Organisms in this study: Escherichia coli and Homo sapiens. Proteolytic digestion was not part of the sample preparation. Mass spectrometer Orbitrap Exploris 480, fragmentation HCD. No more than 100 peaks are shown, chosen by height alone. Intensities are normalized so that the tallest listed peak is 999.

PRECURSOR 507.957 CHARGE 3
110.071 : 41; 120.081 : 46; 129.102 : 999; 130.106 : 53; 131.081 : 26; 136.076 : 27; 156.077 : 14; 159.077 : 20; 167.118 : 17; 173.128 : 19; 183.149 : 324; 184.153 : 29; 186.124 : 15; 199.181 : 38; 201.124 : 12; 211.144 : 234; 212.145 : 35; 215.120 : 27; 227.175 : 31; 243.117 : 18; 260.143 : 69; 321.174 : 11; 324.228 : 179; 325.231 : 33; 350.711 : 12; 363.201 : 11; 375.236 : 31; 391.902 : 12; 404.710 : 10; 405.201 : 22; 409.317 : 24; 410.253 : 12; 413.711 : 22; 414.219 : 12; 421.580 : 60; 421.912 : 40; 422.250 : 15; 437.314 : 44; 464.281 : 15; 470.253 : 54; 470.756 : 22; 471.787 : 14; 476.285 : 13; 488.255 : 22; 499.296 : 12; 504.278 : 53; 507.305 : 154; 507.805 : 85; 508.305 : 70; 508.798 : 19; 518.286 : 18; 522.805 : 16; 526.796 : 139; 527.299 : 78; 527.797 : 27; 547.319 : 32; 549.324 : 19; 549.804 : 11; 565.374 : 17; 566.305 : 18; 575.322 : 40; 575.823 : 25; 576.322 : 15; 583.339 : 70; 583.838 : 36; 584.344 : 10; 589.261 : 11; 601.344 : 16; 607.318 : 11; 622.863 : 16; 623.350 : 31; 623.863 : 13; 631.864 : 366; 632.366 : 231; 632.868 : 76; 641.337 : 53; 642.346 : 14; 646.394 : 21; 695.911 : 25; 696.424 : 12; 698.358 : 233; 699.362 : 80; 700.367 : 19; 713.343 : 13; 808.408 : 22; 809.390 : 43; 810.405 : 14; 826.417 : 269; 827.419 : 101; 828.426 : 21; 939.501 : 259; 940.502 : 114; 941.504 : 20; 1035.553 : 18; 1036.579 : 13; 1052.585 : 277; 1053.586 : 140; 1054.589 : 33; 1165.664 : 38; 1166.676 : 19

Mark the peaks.
immonium H (110.071), int. PI-CO (183.149), int. PI-CO isotope (184.153), int. IL-CO (199.181), y2-H2O (201.124), int. PI (211.144), int. PI isotope (212.145), int. IL (227.175), b2-NH3 (243.117), b2 (260.143), y5++ (321.174), int. PIL (324.228), int. PIL isotope (325.231), y3 (375.236), y7-H2O++ (404.710), y7-NH3++ (405.201), y7++ (413.711), y11+++ (421.580), y11+++ isotope (421.912), y11+++ 2nd isotope (422.250), int. PILL (437.314), y8++ (470.253), y8++ isotope (470.756), y4 (504.278), y9-NH3++ (518.286), y9++ (526.796), y9++ isotope (527.299), y9++ 2nd isotope (527.797), int. PILLQ (565.374), y10++ (583.339), y10++ isotope (583.838), y10++ 2nd isotope (584.344), y11-H2O++ (622.863), y11-NH3++ (623.350), y11++ (631.864), y11++ isotope (632.366), y11++ 2nd isotope (632.868), y5 (641.337), y5 isotope (642.346), y12++ (695.911), y6 (698.358), y6 isotope (699.362), y6 2nd isotope (700.367), y7-H2O (808.408), y7-NH3 (809.390), y7 (826.417), y7 isotope (827.419), y7 2nd isotope (828.426), y8 (939.501), y8 isotope (940.502), y8 2nd isotope (941.504), y9-NH3 (1035.553), y9 (1052.585), y9 isotope (1053.586), y9 2nd isotope (1054.589), y10 (1165.664), y10 isotope (1166.676)

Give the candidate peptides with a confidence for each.
1) MKPILLQGHERSI	99%